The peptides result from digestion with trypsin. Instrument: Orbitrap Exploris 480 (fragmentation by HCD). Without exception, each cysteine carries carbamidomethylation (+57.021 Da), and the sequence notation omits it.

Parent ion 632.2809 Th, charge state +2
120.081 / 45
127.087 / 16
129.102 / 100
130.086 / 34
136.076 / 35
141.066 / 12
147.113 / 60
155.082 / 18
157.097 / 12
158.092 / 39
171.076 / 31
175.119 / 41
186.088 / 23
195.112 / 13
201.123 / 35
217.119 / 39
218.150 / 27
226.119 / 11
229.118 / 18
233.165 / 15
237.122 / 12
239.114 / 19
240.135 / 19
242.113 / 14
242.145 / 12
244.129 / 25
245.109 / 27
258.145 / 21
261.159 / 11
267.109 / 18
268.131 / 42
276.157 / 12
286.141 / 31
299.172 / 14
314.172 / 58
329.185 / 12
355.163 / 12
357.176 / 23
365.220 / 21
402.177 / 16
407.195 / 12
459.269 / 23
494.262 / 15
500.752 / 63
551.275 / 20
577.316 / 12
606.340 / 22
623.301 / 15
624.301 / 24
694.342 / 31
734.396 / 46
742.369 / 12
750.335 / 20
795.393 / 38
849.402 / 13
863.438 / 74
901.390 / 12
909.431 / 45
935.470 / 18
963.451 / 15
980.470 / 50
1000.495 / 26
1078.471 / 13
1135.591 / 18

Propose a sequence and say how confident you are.
* NADNVDEVMEK 99%

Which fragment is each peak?
- 147.113: y1
- 276.157: y2
- 407.195: y3
- 750.335: y6
- 849.402: y7
- 963.451: y8
- 1078.471: y9
- 186.088: b2
- 129.102: y1-18
- 130.086: y1-17
- 258.145: y2-18
- 158.092: a2

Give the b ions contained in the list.
b2.